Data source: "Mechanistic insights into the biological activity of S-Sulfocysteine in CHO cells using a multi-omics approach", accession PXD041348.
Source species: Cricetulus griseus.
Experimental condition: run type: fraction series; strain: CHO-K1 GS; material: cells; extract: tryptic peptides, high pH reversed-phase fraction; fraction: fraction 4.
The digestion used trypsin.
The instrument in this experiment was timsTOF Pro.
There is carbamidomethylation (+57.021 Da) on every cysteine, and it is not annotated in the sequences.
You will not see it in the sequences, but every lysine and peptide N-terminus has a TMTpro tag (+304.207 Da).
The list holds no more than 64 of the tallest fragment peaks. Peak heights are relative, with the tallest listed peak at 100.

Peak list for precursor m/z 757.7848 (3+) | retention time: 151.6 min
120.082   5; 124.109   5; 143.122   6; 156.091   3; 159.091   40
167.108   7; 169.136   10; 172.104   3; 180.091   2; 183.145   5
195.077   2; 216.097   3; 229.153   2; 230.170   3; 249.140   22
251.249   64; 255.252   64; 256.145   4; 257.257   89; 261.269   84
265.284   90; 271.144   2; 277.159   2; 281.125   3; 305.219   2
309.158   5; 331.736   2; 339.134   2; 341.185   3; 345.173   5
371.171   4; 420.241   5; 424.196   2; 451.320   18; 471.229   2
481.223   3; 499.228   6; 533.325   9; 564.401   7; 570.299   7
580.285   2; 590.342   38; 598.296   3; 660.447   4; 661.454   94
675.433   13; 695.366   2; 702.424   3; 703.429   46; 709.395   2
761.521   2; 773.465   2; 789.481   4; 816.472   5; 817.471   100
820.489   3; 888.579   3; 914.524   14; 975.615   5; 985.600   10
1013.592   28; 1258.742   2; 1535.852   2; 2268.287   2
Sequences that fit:
#1 DLGINPVPWSAGVPIK [0.99]
Molecular formula: C94[13C]14H173N21[15N]4O27
Explained intensity: 46%
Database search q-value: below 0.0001
Precursor neutral mass: 2270.333 Da
Assigned peaks: 159.091: imm. W, 216.097: internal SAG, 371.171: internal PWS, 420.241: b1, 451.320: y1, 499.228: internal PWSAG, 533.325: b2, 564.401: y2, 590.342: b3, 598.296: internal PWSAGV, 661.454: y3, 675.433: a4, 703.429: b4, 789.481: a5, 817.471: b5, 888.579: y6, 914.524: b6, 975.615: y7, 985.600: a7, 1013.592: b7, 1258.742: y9